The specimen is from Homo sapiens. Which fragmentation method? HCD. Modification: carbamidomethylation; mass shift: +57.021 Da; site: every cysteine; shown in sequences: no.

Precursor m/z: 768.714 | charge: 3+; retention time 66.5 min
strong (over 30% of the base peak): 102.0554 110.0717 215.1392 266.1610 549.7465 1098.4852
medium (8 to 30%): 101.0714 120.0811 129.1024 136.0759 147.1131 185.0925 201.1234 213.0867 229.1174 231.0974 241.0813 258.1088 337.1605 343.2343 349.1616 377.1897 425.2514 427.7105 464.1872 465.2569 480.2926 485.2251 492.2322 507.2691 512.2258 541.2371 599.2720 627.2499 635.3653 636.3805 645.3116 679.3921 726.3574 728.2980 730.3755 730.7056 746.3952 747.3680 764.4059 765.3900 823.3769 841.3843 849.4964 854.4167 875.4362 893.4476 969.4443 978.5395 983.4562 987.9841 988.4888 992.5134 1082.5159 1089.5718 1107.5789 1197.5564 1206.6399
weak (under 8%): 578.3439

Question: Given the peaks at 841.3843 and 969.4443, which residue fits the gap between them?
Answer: Delta = 128.0600; match: glutamine (Q) (residue mass 128.0586).

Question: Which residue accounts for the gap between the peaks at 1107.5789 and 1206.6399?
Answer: The residue mass of valine (V) is 99.0684, which matches the gap of 99.0610.

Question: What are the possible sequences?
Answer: DPGGHYTLQEVEEGLAQHKPV
Certainty: firm

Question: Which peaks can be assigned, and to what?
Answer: 101.07 imm Q; 102.06 imm E; 110.07 imm H; 136.08 imm Y; 185.09 a2+; 201.12 internal EV-CO; 213.09 b2+; 215.14 y2+; 229.12 internal EV; 258.11 internal QE; 266.16 internal HK; 337.16 internal AQH; 343.23 y3+; 349.16 internal PGGH; 425.25 y8++; 464.19 b5+; 465.26 internal AQHK; 480.29 y4+; 485.23 b9++; 512.23 internal PGGHY; 541.24 b10-NH3++; 549.75 b10++; 627.25 b6+; 679.39 y6+; 728.30 b7+; 730.38 y20+++; 730.71 y20+++ isotope; 823.38 b8-H2O+; 841.38 b8+; 849.50 y8+; 969.44 b9+; 978.54 y9+; 1089.57 y10-H2O+; 1098.49 b10+; 1107.58 y10+; 1197.56 b11+; 1206.64 y11+